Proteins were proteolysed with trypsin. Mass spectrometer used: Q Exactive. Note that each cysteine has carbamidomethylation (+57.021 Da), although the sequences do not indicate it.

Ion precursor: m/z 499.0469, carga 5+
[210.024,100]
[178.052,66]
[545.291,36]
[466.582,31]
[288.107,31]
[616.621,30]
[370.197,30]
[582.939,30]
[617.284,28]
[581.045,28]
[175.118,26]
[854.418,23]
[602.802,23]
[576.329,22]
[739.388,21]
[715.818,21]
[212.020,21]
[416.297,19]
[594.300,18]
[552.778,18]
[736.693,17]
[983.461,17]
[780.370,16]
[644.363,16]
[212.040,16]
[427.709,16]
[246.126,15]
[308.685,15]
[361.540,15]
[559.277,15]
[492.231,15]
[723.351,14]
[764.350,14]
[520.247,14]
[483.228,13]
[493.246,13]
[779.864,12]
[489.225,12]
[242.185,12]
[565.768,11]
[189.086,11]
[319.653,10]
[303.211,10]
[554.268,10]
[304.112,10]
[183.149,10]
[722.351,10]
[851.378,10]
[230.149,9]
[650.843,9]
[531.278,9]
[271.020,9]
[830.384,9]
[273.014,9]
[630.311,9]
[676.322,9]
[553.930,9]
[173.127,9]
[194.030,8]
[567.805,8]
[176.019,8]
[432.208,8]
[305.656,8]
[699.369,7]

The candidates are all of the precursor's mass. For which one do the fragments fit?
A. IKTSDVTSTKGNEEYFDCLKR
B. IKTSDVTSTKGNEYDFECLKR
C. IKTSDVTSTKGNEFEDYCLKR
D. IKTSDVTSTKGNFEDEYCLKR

It is C, IKTSDVTSTKGNEFEDYCLKR.

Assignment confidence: very high
Peak labels: 175.12 -> y1; 242.19 -> b2; 303.21 -> y2; 304.11 -> TSD internal; 370.20 -> y5^2; 416.30 -> y3; 427.71 -> y6^2; 432.21 -> KTSD internal; 483.23 -> y7-H2O^2; 492.23 -> y7^2; 520.25 -> y12^3; 545.29 -> b5; 553.93 -> y13^3; 554.27 -> y13^3 isotope; 565.77 -> y8^2; 576.33 -> y4; 582.94 -> y14^3; 616.62 -> y15^3; 644.36 -> b6; 715.82 -> y11^2; 739.39 -> y5; 779.86 -> y12^2; 780.37 -> y12^2 isotope; 830.38 -> y13^2; 854.42 -> y6; 983.46 -> y7